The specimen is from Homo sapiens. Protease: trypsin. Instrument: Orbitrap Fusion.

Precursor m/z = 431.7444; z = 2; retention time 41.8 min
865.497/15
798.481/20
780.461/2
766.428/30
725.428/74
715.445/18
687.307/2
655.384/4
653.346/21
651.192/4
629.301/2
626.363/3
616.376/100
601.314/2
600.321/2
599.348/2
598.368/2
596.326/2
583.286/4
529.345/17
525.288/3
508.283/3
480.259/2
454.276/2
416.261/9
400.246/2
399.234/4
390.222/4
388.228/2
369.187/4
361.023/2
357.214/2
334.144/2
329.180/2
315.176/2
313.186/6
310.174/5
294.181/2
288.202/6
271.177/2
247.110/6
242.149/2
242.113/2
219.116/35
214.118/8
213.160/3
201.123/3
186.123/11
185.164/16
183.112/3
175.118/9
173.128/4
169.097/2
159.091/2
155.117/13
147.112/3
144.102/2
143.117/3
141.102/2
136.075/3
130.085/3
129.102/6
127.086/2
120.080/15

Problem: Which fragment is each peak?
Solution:
616.376: y5
219.116: a2
715.445: y6
529.345: y4
175.118: y1
416.261: y3
288.202: y2
247.110: b2
399.234: y3-NH3
183.112: b2-CH4SO
598.368: y5-H2O
329.180: int. SLQ
271.177: y2-NH3
334.144: b3
599.348: y5-NH3

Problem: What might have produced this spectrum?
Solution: M[Oxidation]VSLQLR
Reliability: confident
Alternative assignments: none in contention

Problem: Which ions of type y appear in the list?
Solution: y1, y2, y3, y4, y5 and y6.

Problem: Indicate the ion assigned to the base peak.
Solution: m/z 616.376 = y5; the last 5 residues (SLQLR), charge 1+.

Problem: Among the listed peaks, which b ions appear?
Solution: b2 and b3.